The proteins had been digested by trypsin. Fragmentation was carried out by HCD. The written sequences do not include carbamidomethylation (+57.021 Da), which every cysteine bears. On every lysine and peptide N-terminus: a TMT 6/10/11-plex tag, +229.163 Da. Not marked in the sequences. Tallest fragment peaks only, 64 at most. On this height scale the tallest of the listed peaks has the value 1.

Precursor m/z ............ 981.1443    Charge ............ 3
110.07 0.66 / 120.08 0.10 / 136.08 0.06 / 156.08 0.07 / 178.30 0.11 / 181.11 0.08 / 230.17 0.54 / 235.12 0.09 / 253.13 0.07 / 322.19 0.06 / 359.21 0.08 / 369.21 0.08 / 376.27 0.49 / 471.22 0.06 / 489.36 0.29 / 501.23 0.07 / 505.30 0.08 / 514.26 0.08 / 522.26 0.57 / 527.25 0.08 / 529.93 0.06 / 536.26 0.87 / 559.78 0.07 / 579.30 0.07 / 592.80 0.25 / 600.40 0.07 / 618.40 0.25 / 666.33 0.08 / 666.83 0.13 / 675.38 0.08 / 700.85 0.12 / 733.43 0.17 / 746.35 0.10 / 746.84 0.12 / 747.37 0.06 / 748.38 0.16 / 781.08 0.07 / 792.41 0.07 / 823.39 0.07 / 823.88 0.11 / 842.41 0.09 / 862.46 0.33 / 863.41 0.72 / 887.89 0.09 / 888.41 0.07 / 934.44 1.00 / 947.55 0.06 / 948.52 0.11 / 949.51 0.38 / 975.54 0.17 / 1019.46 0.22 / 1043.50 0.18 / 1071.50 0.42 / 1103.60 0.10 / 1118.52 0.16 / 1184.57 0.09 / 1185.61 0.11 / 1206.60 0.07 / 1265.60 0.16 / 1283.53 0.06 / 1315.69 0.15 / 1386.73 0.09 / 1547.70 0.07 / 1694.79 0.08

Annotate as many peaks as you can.
376.27 = y(1) +K | 489.36 = y(2) +I | 618.40 = y(3) +E | 733.43 = y(4) +D | 862.46 = y(5) +E | 975.54 = y(6) +I | 1103.60 = y(7) +Q | 505.30 = b(2) +FQ | 748.38 = b(4) +QD | 863.41 = b(5) +D | 934.44 = b(6) +A | 1071.50 = b(7) +H | 536.26 = b(7) 2+ | 1184.57 = b(8) +I | 592.80 = b(8) 2+ | 666.33 = b(9) 2+ +F | 746.35 = b(10) 2+ +C | 600.40 = y(3)-H2O | 1315.69 = y(9)-CH4SO | 1386.73 = y(10)-CH4SO | 527.25 = b(7)-H2O 2+ | 1043.50 = a(7) | 322.19 = internal AHI | 110.07 = Imm-H | 120.08 = Imm-F | 230.17 = intact tag | 666.83 = b(9) 2+ 13C

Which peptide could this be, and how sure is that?
  FQQDDAHIFCAM(+15.99)EQIEDEIK	confident, 99%

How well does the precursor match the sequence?
Using the theoretical m/z of 981.1419, one obtains an error of +2.4 ppm.